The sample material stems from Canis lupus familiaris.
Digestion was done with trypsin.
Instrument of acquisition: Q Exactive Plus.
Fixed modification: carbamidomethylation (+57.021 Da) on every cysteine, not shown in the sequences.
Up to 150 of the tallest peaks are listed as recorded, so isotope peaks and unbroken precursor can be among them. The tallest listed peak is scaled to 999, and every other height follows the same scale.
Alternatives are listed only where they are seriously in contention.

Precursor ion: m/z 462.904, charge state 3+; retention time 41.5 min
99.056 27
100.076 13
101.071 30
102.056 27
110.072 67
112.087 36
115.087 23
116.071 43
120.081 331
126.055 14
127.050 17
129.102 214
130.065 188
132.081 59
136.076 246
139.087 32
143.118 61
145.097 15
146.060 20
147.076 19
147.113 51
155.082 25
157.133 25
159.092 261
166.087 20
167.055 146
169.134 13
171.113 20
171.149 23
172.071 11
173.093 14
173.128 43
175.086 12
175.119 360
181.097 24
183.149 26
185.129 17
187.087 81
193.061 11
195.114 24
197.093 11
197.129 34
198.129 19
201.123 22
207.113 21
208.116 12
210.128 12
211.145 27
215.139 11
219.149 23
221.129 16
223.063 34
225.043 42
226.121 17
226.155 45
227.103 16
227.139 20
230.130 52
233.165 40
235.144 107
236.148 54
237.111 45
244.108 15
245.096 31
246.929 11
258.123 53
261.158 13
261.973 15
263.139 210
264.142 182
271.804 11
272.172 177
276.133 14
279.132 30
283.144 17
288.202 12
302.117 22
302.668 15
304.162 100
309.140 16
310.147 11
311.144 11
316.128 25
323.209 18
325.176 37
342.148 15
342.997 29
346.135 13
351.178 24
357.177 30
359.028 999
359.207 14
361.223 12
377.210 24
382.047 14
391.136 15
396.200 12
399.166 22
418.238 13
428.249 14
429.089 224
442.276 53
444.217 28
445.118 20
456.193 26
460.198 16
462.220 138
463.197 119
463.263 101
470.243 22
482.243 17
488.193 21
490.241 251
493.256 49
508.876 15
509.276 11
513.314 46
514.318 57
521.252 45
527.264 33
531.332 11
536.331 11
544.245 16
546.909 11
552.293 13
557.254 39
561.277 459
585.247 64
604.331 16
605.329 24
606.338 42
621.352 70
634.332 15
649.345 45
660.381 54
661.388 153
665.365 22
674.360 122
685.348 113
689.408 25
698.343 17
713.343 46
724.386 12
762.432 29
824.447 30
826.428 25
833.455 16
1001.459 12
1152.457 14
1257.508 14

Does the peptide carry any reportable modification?
Yes, the peptide is modified: oxidation on M4.

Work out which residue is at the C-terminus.
Arginine, written R.

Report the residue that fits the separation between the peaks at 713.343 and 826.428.
Gap: 113.085 | Match: leucine or isoleucine (L/I) | Residue mass: 113.084

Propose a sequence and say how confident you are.
KPPM[+15.9949]GWLAWER
Confidence in the match: confident, 99%

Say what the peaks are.
Imm-E (102.056) | Imm-R-NH3 (112.087) | Imm-W (159.092) | y1 (175.119) | b2 (226.155) | y3-NH3++ (237.111) | PM[+15.9949]G internal (302.117) | y2 (304.162) | b3 (323.209) | PPM[+15.9949] internal (342.148) | b6++ (357.177) | PPM[+15.9949]G internal (399.166) | b5-CH4SO (463.263) | b4 (470.243) | PM[+15.9949]GW internal (488.193) | y3 (490.241) | b5 (527.264) | y4 (561.277) | PPM[+15.9949]GW internal (585.247) | b6-CH4SO (649.345) | y5 (674.360) | a6 (685.348) | b6 (713.343) | b7-CH4SO (762.432) | b7 (826.428)

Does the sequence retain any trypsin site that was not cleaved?
Missed cleavages: none.

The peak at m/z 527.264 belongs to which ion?
The peak at m/z 527.264 is assigned to b5, which represents the first 5 residues (KPPMG), charge 1+.

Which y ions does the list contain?
y1, y2, y3, y4 and y5.

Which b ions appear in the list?
b2, b3, b4, b5, b6 and b7.